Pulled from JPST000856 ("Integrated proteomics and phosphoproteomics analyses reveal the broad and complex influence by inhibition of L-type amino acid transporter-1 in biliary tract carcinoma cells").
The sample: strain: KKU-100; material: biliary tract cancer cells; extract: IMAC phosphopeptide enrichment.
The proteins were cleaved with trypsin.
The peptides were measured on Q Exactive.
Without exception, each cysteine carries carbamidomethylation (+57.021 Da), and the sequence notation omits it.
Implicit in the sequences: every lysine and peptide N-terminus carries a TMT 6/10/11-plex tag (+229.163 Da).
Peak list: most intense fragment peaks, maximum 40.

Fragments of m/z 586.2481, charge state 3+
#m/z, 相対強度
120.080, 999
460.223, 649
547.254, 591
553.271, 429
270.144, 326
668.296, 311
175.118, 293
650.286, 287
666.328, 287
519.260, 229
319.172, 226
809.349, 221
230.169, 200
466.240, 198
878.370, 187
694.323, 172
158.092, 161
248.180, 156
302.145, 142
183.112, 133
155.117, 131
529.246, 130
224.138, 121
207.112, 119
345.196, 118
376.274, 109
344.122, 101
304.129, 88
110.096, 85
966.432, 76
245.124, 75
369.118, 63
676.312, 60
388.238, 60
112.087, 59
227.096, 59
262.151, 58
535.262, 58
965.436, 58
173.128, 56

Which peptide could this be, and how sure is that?
DDSFDS[Phospho]LDSFGSR
Conf.: secure, 99%
Close rivals: -

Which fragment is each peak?
imm R-NH3 = 112.087, imm F = 120.080, y1-NH3 = 158.092, y1 = 175.118, intact tag = 230.169, y2-NH3 = 245.124, y2 = 262.151, y3-NH3 = 302.145, y3 = 319.172, b1 = 345.196, b2 = 460.223, y4 = 466.240, a3 = 519.260, b3-H2O = 529.246, y5-H2O = 535.262, b3 = 547.254, y5 = 553.271, y6-H2O = 650.286, a4 = 666.328, y6 = 668.296, b4-H2O = 676.312, b4 = 694.323, b5 = 809.349, b6-H3PO4 = 878.370, y9-H3PO4 = 965.436